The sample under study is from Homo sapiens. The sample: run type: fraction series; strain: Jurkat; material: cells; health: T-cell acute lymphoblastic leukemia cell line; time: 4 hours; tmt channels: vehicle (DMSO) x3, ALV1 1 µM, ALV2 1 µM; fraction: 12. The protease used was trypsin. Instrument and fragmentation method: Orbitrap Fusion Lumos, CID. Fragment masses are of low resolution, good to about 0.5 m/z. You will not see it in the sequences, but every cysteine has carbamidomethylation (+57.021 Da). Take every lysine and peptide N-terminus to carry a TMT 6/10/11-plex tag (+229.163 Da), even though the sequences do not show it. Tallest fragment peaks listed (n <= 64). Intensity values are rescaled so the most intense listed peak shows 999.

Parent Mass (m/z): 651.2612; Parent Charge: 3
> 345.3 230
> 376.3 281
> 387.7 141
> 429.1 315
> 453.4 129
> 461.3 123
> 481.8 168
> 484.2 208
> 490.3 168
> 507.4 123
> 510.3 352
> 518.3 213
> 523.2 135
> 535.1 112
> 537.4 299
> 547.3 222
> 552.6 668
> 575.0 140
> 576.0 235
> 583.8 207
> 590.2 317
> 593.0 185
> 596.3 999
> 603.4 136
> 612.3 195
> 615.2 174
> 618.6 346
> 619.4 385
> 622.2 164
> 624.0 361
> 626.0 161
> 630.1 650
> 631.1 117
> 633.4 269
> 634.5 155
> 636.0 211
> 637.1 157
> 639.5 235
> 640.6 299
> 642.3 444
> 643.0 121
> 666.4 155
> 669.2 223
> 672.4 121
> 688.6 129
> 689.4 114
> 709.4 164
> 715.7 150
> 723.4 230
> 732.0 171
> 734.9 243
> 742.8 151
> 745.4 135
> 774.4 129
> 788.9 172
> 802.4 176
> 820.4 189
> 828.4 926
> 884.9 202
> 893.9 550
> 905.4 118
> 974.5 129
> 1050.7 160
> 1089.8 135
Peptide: DPGM[Oxidation]GAMGGMGGGM[Dioxidation]GGGMF
Posterior probability: 0.35
Precursor neutral mass: 1950.762 Da
Labelled peaks: 345.3 [b1] | 510.3 [b9 2+] | 576.0 [b10 2+] | 624.0 [b12-H2O 2+] | 742.8 [b14 2+] | 745.4 [y8] | 774.4 [b6] | 802.4 [y9] | 828.4 [b17 2+] | 893.9 [b18 2+] | 905.4 [b7]